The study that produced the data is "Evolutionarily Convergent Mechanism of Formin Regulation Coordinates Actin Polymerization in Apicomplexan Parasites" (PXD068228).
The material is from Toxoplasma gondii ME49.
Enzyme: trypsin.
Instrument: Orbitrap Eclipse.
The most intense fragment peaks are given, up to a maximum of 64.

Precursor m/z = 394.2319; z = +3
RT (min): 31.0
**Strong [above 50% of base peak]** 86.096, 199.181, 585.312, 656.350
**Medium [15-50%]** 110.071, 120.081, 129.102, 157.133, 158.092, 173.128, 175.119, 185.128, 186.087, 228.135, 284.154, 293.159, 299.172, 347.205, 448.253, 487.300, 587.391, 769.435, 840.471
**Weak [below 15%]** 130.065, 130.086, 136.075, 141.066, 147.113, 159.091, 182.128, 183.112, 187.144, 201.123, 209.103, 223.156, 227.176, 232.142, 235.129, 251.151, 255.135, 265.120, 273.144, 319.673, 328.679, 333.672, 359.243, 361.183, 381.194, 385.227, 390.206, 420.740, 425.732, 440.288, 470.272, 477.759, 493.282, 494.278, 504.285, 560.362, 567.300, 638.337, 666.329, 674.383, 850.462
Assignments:
- 175.12: y1 +R
- 347.21: y3 +AT
- 448.25: y4 +T
- 585.31: y5 +H
- 293.16: y5(2+)
- 656.35: y6 +A
- 328.68: y6(2+)
- 769.44: y7 +L
- 840.47: y8 +A
- 420.74: y8(2+)
- 477.76: y9(2+) +N
- 227.18: b2 +LL
- 158.09: y1-NH3
- 567.30: y5-H2O
- 284.15: y5-H2O(2+)
- 638.34: y6-H2O
- 319.67: y6-H2O(2+)
- 199.18: a2
- 157.13: internal AL-CO
- 185.13: internal AL
- 186.09: internal NA
- 209.10: internal AH
- 228.14: internal LN
- 299.17: internal LNA
- 86.10: L/I immonium
- 110.07: H immonium
Candidate: LLNALAHTATR
Assignment confidence: 99%
Alternative assignments: none close
Mods: none
Theoretical neutral mass: 1179.6724 Da
Precursor mass error: +1.2 ppm
Intensity explained: 67%
Protein: GNL3L/Grn1 GTPase (TGME49_203490, S8GNG8)
Protein positions: 296-306
Taxon: Toxoplasma gondii
Neutral mass: 1179.674 Da